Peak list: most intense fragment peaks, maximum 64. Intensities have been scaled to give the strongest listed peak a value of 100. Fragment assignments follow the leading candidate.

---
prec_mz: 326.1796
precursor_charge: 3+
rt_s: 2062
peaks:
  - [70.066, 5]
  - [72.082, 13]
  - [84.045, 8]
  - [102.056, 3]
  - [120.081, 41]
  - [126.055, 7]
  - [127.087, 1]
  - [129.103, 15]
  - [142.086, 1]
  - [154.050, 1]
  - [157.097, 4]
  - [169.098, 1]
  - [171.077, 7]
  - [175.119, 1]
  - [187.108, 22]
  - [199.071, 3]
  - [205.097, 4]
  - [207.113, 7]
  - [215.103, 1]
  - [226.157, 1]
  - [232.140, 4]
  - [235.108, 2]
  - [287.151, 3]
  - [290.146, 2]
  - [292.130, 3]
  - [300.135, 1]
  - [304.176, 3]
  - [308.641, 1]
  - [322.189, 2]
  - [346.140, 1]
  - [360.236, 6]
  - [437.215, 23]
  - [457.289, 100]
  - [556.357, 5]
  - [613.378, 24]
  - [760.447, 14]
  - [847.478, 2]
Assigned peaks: P immonium = 70.07, V immonium = 72.08, E-H2O immonium = 84.05, a1 = 102.06, F immonium = 120.08, int(GV-CO) = 129.10, int(GV) = 157.10, y1 = 175.12, b2-H2O = 199.07, int(FG) = 205.10, int(SF-CO) = 207.11, int(PK) = 226.16, y2 = 232.14, int(SF) = 235.11, int(SFG) = 292.13, b3-H2O = 346.14, y3 = 360.24, y4 = 457.29, y5 = 556.36, y6 = 613.38, y7 = 760.45, y8 = 847.48
Potential peptides: {"ESFGVPKGR": "99%"}
Modified residues: none
Chemical formula: C43H69N13O13
Monoisotopic mass: 975.5138 Da
Precursor error: +3.3 ppm
Explained intensity: 78%
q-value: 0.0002
Measured neutral mass: 975.517 Da
Residues whose order the peaks leave open: none

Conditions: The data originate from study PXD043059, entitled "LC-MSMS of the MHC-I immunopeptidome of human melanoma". Species sampled: Homo sapiens. Experimental condition: extract: MHC class I immunoprecipitated peptides. The peptides under study were measured in the absence of a protease digestion step. Spectrometer: orbitrap.